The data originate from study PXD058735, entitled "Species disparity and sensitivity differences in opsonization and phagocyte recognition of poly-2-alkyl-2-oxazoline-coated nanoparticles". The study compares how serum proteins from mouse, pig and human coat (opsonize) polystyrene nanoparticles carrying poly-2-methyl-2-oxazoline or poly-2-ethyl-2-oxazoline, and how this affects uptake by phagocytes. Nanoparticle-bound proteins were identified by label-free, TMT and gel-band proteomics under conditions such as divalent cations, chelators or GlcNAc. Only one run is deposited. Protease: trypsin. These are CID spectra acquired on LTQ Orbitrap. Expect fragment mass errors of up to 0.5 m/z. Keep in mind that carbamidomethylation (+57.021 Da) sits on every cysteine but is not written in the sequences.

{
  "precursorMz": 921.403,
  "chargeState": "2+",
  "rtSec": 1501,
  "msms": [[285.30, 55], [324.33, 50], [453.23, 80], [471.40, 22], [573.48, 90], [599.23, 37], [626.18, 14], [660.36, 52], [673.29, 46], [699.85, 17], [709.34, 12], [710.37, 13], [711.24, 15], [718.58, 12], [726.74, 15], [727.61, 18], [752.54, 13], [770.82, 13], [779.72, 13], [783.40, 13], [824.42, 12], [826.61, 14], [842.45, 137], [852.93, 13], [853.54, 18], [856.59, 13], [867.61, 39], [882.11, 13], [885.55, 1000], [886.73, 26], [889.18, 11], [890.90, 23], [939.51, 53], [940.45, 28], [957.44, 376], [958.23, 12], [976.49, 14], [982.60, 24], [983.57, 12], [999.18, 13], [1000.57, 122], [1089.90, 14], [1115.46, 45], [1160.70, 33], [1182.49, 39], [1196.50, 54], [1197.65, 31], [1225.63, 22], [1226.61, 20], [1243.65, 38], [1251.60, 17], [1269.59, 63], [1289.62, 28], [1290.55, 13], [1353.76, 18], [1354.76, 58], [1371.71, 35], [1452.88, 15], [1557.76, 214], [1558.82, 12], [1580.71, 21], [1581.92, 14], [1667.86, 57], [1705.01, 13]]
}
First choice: HFWQQDDPQSPWDR
Confidence in the match: 99%
Calculated mass: 1840.7917 Da
Bonds covered: 9 of 13
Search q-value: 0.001
Precursor neutral mass: 1840.791 Da
Stretches of unproven order: H1-F2, P8-Q9, P11-D13
Interpreted peaks:
285.30  b2
453.23  b3-18
471.40  b3
573.48  y4
599.23  b4
660.36  y5
710.37  b5-17
842.45  b6
867.61  y7-18
885.55  y7
886.73  y7+i
939.51  b7-18
957.44  b7
982.60  y8-18
1000.57  y8
1115.46  y9
1182.49  b9
1225.63  y10-18
1243.65  y10
1251.60  b10-18
1269.59  b10
1354.76  y11-17
1371.71  y11
1557.76  y12
1558.82  y12+i
1667.86  b13